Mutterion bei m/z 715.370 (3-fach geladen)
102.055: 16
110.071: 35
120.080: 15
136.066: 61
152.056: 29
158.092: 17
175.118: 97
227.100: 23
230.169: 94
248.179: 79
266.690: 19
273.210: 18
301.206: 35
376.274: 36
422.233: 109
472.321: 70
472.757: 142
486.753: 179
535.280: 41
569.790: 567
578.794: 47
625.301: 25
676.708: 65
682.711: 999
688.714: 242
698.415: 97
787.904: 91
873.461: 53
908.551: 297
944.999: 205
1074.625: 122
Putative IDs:
* [TMT6plex]-AAGGNSREPS[Phospho]PLPELALR, highly likely, 90%
Modified residues: a TMT 6/10/11-plex tag on the N-terminus and phosphorylation on S10
Monoisotopic mass: 2143.0990 Da
Backbone bonds with an ion: 8 of 17
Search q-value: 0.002
From protein: T-box transcription factor TBX2 (TBX2, Q13207)
Location: 648-665
Order not shown by the fragments: A2-R7, P11-L12, P13-E14, L15-L17
Labelled peaks:
  102.055 Imm-E
  158.092 y1-NH3
  175.118 y1
  227.100 int EP
  230.169 intact tag
  273.210 a1
  301.206 b1
  422.233 b7(2+)
  472.321 y4
  486.753 b8(2+)
  535.280 b9(2+)
  569.790 b10-H3PO4(2+)
  682.711 parent-H3PO4(3+)
  698.415 y6
  787.904 b14-H3PO4(2+)
  873.461 y17-H3PO4(2+)
  908.551 y8
  1074.625 y10-H3PO4

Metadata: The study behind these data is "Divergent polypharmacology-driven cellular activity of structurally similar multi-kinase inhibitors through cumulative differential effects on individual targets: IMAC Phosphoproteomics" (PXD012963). Organism: Homo sapiens. Sample details: strain: NCI-H1155; material: cells; health: lung cancer cell line; dose: 1 µM; time: 3 h; extract: IMAC phosphopeptide enrichment; tmt channels: DMSO vehicle, foretinib, cabozantinib (duplicates each). Digestion: trypsin. MS used: Q Exactive.